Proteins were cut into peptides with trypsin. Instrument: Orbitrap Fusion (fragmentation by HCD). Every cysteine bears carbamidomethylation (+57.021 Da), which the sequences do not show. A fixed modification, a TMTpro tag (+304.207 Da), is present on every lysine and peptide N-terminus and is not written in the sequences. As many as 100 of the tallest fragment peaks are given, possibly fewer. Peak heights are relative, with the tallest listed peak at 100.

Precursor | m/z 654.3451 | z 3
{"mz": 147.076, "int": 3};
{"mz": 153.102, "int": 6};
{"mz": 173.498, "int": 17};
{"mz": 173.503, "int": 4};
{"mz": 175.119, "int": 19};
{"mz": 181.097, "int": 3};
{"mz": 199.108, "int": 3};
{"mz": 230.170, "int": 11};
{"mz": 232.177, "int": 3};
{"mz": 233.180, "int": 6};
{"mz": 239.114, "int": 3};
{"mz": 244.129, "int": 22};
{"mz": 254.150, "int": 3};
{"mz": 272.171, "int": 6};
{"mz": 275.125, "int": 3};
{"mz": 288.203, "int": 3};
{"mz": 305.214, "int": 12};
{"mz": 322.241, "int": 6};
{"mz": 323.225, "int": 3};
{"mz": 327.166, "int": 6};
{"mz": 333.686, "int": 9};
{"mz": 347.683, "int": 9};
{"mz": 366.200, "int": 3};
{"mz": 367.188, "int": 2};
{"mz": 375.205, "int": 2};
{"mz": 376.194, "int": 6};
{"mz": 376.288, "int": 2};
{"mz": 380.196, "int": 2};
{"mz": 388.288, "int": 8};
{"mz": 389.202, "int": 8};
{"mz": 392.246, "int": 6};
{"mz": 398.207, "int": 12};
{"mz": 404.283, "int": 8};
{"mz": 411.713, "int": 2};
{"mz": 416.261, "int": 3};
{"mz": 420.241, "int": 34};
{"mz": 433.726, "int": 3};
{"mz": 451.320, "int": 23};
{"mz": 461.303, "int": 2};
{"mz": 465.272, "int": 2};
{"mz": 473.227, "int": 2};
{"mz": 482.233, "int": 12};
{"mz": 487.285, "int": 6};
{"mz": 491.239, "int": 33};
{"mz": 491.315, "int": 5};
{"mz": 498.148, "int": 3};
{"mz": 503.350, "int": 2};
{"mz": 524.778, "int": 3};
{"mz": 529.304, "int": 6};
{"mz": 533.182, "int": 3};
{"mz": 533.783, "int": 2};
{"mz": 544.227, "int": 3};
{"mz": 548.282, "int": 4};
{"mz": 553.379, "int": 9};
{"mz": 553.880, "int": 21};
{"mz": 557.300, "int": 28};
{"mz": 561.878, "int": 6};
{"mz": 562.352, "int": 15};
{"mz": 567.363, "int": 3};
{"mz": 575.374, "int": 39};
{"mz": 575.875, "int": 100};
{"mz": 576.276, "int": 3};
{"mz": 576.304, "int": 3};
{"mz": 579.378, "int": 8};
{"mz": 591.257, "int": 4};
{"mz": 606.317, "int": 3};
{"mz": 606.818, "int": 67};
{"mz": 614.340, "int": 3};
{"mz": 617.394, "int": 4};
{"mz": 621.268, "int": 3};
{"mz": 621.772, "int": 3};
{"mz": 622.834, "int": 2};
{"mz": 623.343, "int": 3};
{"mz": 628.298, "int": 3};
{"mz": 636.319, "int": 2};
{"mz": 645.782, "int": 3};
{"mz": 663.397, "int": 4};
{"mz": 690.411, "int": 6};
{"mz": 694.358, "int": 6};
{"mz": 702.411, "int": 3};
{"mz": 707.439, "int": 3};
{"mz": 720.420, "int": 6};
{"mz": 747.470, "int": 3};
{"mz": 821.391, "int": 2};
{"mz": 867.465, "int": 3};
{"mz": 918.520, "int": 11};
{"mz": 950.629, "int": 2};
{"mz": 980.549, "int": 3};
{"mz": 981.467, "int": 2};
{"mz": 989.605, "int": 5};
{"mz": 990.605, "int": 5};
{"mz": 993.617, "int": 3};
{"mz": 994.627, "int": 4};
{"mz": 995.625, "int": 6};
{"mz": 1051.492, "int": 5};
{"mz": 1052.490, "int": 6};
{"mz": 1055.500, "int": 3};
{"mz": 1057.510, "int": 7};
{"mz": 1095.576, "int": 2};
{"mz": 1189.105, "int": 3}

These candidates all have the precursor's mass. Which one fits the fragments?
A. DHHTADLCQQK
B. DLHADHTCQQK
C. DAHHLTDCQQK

A - DHHTADLCQQK. Matched b and y fragment ions: 14 for A, 5 for B and 5 for C.

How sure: high
Identified fragments: 305.214 (whole tag) | 347.683 (b3++) | 389.202 (b4-H2O++) | 392.246 (a1) | 398.207 (b4++) | 420.241 (b1) | 433.726 (b5++) | 451.320 (y1) | 482.233 (b6-H2O++) | 491.239 (b6++) | 529.304 (a2) | 557.300 (b2) | 562.352 (y2-NH3) | 579.378 (y2) | 690.411 (y3-NH3) | 694.358 (b3) | 707.439 (y3) | 867.465 (y4) | 980.549 (y5) | 981.467 (b6) | 1095.576 (y6)